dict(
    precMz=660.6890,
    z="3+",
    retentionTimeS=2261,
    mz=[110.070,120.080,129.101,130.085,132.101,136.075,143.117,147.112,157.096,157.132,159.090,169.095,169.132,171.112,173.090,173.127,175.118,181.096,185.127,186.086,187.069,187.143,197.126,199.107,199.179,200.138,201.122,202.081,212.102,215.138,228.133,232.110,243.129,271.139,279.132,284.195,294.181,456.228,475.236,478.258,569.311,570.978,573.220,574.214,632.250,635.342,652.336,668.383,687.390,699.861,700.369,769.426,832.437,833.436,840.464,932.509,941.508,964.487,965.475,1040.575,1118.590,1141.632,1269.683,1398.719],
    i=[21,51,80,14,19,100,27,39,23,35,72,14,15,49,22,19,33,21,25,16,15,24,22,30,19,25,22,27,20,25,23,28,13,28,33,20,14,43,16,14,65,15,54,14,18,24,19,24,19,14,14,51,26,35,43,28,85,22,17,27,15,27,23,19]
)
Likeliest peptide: VGNPTIEGATVTATVLSHGR, very high, 99%
Precursor mass error: +0.8 ppm
Share of listed intensity explained: 35%
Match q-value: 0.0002
Precursor neutral mass: 1979.045 Da
Stretches of unproven order: V1-G2, P4-I6, G8-A9, S17-G19
What each peak is:
imm H: 110.070
a_2: 129.101
b_2: 157.096
y_1: 175.118
b_3: 271.139
y_4: 456.228
y_5: 569.311
y_13^2: 635.342
y_6: 668.383
y_14^2: 699.861
y_14^2 M+1: 700.369
y_7: 769.426
y_8: 840.464
y_9: 941.508
y_10: 1040.575
y_11: 1141.632
y_13: 1269.683
y_14: 1398.719

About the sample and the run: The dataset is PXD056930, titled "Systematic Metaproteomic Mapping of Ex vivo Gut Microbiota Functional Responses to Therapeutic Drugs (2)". Sample details: organism: human gut metagenome; material: feces (ex vivo cultured gut microbiota). Proteins were subjected to digestion with trypsin. Note that the data were acquired on Orbitrap Exploris 480 with HCD fragmentation.